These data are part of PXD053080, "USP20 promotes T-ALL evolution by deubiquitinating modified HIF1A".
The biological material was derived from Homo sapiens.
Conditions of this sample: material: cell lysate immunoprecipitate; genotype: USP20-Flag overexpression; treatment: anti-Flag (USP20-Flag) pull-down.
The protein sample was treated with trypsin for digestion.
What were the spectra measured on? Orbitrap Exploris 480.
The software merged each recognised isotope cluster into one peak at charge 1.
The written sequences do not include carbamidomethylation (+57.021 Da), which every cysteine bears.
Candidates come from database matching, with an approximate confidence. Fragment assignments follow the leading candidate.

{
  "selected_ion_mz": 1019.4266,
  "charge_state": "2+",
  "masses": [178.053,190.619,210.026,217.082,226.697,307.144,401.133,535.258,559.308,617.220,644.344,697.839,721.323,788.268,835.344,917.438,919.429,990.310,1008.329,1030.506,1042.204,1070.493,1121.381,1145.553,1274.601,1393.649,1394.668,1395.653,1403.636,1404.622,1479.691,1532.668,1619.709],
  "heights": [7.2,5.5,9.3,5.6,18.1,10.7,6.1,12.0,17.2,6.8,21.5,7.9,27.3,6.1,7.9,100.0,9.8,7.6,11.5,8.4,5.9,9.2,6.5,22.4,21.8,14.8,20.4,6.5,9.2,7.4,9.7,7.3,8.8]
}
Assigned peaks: y2 +CK (307.144); y4 +EV (535.258); y6 +GE (721.323); y8 +PV (917.438); y10 +DL (1145.553); y11 +E (1274.601); y12 +E (1403.636); y13 +E (1532.668); y14 +S (1619.709); b9 (1008.329); b4-H2O (401.133); b9-H2O (990.310); SE internal (217.082)
Top candidate: SDSESEEEDLPVGEEVCK
How sure: very strong
PTMs: only the fixed ones; Explained intensity: 55%; Measured neutral mass: 2036.839 Da; Order not shown by the fragments: S1-E4, P11-V12, G13-E14, E15-V16, C17-K18